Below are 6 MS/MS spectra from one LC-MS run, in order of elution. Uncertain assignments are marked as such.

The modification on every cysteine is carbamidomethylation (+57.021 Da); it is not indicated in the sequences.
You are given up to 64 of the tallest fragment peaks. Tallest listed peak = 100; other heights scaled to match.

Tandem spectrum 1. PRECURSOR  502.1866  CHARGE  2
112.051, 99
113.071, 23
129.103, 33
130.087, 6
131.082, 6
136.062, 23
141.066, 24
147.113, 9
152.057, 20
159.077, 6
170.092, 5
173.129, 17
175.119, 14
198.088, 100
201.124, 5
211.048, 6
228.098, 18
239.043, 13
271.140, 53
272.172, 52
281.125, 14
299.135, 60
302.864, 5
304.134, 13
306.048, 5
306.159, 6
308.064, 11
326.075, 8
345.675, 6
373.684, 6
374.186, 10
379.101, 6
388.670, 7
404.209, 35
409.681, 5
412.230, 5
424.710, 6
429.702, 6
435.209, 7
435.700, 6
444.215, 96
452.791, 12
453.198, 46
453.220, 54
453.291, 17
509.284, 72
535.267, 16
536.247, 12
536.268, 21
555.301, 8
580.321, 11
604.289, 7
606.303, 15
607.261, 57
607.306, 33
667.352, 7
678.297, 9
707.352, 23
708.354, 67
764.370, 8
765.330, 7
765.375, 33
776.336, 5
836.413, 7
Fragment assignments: 141.066: b2-H3PO4 | 175.119: y1 | 211.048: a2 | 228.098: b3-H3PO4 | 239.043: b2 | 272.172: y2 | 299.135: b4-H3PO4 | 304.134: y5^2 | 308.064: b3-H2O | 326.075: b3 | 379.101: b4-H2O | 409.681: y8-H2O^2 | 412.230: y4-H3PO4 | 453.198: p-H3PO4^2 | 509.284: y5-H3PO4 | 580.321: y6-H3PO4 | 607.261: y5 | 667.352: y7-H3PO4 | 678.297: y6 | 765.330: y7
Proposed sequence: S[+79.9663]ASAPAS[+79.9663]PR - very high, 99%
Molecular formula: C34H60N12O19P2 | Bond coverage: 5 of 8 | Protein's organism: Homo sapiens

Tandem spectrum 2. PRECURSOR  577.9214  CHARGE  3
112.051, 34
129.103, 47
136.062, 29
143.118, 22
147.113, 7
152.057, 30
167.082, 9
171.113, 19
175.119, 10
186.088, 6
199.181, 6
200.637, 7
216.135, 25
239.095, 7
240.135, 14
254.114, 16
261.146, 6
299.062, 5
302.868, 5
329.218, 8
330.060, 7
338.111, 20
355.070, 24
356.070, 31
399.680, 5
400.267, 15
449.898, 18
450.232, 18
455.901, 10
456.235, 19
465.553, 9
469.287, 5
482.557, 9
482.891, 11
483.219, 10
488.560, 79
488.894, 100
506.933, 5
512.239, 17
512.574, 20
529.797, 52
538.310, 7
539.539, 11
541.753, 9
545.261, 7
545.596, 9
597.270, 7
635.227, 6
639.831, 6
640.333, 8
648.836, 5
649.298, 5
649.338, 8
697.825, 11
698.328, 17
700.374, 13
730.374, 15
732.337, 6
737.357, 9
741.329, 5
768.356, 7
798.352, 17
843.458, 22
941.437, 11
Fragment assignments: 143.118: a2 | 171.113: b2 | 175.119: y1 | 200.637: y3^2 | 240.135: b3-H3PO4 | 338.111: b3 | 399.680: y7^2 | 400.267: y3 | 465.553: y13^3 | 469.287: y4-H3PO4 | 541.753: y10^2 | 545.261: p-H3PO4^3 | 545.596: p-H3PO4^3+i | 597.270: y11-NH3^2 | 648.836: y13-H3PO4^2 | 649.298: y12^2 | 649.338: y13-H3PO4^2+i | 697.825: y13^2 | 698.328: y13^2+i | 700.374: y7-H3PO4 | 732.337: y14-H3PO4^2 | 737.357: b8-H3PO4 | 741.329: y6 | 798.352: y7
Proposed sequence: VAS[+79.9663]PSQGQVGSSS[+79.9663]PKR - high, 95%
Molecular formula: C64H112N22O30P2 | Bond coverage: 8 of 15 | Protein's organism: Homo sapiens

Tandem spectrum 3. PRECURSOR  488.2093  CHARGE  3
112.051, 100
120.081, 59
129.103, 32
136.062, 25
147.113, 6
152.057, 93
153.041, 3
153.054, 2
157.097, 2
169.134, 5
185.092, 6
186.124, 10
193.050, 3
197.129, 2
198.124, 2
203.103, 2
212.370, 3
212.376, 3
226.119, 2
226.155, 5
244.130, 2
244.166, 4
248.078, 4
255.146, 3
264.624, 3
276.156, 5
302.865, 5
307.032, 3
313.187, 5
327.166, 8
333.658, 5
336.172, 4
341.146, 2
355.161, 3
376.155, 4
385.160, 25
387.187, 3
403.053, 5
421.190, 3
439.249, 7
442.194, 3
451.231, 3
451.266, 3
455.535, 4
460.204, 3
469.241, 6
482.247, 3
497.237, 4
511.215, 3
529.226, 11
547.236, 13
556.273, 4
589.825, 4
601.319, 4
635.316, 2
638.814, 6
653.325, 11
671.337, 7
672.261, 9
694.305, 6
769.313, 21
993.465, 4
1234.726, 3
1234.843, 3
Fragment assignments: 120.081: F immonium | 185.092: y2-H2O | 203.103: y2 | 226.119: b2-H2O | 244.130: b2 | 313.187: int PSK | 336.172: y7-H3PO4^2 | 355.161: b3-H2O | 376.155: y7-H2O^2 | 385.160: y7^2 | 442.194: b4-H2O | 460.204: b4 | 529.226: b5-H2O | 547.236: b5 | 671.337: y7-H3PO4 | 672.261: y6 | 694.305: b6 | 769.313: y7
Proposed sequence: DKESSFPSKSS[+79.9663]PS - moderate, 75%; else DKESSFPSKS[+79.9663]SPS - very low, 15%; else DKESSFPS[+79.9663]KSSPS - very low, 5%
The doubt is over which residue is modified.
Protein's organism: Homo sapiens

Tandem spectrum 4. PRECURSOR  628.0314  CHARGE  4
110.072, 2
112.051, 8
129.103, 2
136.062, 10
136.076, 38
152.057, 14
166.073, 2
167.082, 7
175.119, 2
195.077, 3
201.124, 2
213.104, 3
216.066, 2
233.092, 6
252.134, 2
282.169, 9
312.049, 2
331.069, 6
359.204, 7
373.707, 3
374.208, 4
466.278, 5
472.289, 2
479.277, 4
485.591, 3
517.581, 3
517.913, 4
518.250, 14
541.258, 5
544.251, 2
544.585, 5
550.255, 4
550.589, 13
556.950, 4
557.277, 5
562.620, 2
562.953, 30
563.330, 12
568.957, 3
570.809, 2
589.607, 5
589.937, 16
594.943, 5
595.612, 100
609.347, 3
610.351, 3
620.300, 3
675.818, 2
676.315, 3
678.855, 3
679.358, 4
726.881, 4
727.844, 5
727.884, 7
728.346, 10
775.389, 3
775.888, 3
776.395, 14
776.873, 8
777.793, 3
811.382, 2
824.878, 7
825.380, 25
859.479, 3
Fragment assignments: 175.119: y1 | 282.169: y5^2 | 466.278: y4 | 563.330: y5 | 859.479: y9
Proposed sequence: S[+79.9663]SSAASSDDEREPPGPPGAAPPPPR - very low, 20%; else SSS[+79.9663]AASSDDEREPPGPPGAAPPPPR - very low, 10%; else SS[+79.9663]SAASSDDEREPPGPPGAAPPPPR - very low, 10%; else SSSAAS[+79.9663]SDDEREPPGPPGAAPPPPR - very low, 10%
The doubt is over which residue is modified.

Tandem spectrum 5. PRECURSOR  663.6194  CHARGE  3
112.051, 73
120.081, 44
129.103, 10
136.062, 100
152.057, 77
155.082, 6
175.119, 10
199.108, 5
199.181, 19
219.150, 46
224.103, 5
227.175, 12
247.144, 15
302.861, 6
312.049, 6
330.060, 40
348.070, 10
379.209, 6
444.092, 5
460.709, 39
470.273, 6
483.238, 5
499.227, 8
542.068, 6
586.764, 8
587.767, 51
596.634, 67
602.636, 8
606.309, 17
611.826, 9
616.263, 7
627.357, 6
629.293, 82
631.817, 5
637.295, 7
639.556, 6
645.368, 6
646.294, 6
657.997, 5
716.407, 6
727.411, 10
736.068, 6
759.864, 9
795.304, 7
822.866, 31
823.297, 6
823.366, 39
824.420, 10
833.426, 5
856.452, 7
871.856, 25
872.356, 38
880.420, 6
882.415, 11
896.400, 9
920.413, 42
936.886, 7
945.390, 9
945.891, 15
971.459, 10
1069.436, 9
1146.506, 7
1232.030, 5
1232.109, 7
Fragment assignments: 120.081: F immonium | 175.119: y1 | 219.150: a2 | 247.144: b2 | 379.209: y3 | 460.709: y8^2 | 637.295: y5 | 822.866: y15-H3PO4^2 | 823.366: y7 | 871.856: y15^2 | 872.356: y15^2+i | 896.400: y16-H3PO4^2 | 920.413: y8 | 936.886: y16-NH3^2 | 945.390: y16^2 | 945.891: y16^2+i | 971.459: b9-H3PO4 | 1069.436: b9 | 1146.506: y10
Proposed sequence: VFSGRES[+79.9663]PEPGEEEFGR - high, 90%; else VFS[+79.9663]GRESPEPGEEEFGR - very low, 5%
The doubt is over which residue is modified.
Molecular formula: C82H122N23O33P | Bond coverage: 8 of 16 | Protein's organism: Homo sapiens

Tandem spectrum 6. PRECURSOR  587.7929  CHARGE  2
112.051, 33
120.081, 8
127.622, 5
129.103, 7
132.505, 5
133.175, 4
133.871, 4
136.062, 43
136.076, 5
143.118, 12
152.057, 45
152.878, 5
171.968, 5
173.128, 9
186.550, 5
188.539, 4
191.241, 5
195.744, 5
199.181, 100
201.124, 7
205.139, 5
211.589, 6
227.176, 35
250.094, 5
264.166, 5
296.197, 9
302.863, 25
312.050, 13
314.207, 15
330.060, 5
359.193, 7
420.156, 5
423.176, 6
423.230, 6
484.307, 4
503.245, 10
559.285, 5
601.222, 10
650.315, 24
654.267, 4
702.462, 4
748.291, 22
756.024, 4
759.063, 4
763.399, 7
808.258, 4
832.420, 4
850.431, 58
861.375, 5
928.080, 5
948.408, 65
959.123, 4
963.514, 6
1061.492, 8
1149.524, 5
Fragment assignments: 120.081: F immonium | 129.103: y1-H2O | 173.128: int IS-CO | 199.181: a2 | 201.124: int IS | 227.176: b2 | 296.197: b3-H2O | 314.207: b3 | 359.193: y3-H3PO4 | 503.245: y5-H3PO4 | 601.222: y5 | 650.315: y6-H3PO4 | 748.291: y6 | 763.399: y7-H3PO4 | 850.431: y8-H3PO4 | 861.375: y7 | 948.408: y8 | 963.514: y9-H3PO4 | 1061.492: y9
Proposed sequence: IISIFSGT[+79.9663]EK - moderate, 70%; else IISIFS[+79.9663]GTEK - very low, 30%
The doubt is over which residue is modified.
Protein's organism: Homo sapiens

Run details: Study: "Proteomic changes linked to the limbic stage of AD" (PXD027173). The origin of the sample is Homo sapiens. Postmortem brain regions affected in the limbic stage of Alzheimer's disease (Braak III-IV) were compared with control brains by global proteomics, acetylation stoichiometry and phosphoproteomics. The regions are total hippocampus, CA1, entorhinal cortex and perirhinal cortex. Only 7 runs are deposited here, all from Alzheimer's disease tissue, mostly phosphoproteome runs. The sample was digested using trypsin. Acquired on Q Exactive HF with HCD.